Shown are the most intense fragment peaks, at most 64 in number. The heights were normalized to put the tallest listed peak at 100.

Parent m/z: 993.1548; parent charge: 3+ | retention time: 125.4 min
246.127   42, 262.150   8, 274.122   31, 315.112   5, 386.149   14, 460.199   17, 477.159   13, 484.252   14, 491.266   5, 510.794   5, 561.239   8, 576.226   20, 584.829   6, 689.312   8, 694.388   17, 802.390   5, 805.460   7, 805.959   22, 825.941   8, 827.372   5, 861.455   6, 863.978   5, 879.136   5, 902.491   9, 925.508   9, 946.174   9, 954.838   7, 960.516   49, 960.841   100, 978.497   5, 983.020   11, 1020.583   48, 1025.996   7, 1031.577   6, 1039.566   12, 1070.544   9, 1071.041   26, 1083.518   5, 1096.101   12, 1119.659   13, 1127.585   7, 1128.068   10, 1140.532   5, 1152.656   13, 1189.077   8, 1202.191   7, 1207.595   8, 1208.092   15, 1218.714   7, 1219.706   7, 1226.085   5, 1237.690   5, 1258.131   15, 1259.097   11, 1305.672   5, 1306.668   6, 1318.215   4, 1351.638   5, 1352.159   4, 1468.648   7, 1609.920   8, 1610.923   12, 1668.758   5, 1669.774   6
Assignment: VVINTGIDN[Deamidated]PTAITVFEDHIYWTDSR, 40%; or VVIN[Deamidated]TGIDNPTAITVFEDHIYWTDSR, 30%
What each peak is, taking the likeliest candidate: 262.150 [y2], 1025.996 [y17++], 1468.648 [y11], 1669.774 [y13 isotope], 1668.758 [y13], 1226.085 [y21++], 827.372 [y6], 1083.518 [y18++]

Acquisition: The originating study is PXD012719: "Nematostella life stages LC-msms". The sample originates from Nematostella vectensis. The digesting enzyme was trypsin. Precursors were fragmented using HCD; instrument: Q Exactive.